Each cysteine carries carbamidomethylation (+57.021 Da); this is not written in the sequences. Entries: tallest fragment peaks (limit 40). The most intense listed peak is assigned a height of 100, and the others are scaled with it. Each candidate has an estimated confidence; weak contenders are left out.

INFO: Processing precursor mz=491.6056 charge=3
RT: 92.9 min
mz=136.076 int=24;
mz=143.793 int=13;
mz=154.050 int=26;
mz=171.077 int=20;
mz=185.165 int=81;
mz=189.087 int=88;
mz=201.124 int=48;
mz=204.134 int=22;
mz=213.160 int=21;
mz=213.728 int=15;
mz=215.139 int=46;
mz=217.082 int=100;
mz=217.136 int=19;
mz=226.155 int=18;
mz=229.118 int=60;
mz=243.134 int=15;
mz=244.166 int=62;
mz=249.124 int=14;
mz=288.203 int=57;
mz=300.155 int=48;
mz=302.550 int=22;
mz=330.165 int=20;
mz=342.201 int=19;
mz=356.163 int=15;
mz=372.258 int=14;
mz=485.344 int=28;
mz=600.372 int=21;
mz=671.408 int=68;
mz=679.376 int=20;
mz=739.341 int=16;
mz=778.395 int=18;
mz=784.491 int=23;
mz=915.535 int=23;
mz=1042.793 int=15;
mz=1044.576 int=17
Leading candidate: SELVEMLADLKPK (prob. 0.99)
Modifications: none | Chemical formula: C65H113N15O21S | Theoretical neutral mass: 1471.7956 Da | Mass error: -0.4 ppm | Intensity explained: 72% | Backbone bonds with an ion: 10 of 12 | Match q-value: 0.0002 | Precursor neutral mass: 1471.795 Da | Stretches of unproven order: S1-E2, P12-K13
Annotated peaks:
244.166	y2
372.258	y3
485.344	y4
600.372	y5
671.408	y6
784.491	y7
915.535	y8
1044.576	y9
217.082	b2
330.165	b3
226.155	y2-18
189.087	a2
185.165	internal LV-28
201.124	internal VE-28
213.160	internal LV
215.139	internal EL-28
229.118	internal VE
243.134	internal EL
300.155	internal LAD
342.201	internal ELV

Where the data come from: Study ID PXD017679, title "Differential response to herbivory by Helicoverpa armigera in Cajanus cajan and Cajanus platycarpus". The material is from Cajanus cajan. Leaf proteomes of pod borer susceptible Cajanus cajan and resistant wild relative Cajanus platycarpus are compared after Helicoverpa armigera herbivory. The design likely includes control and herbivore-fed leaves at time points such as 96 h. The sample: material: leaf. For digestion, trypsin was used. Data were collected on Q Exactive HF.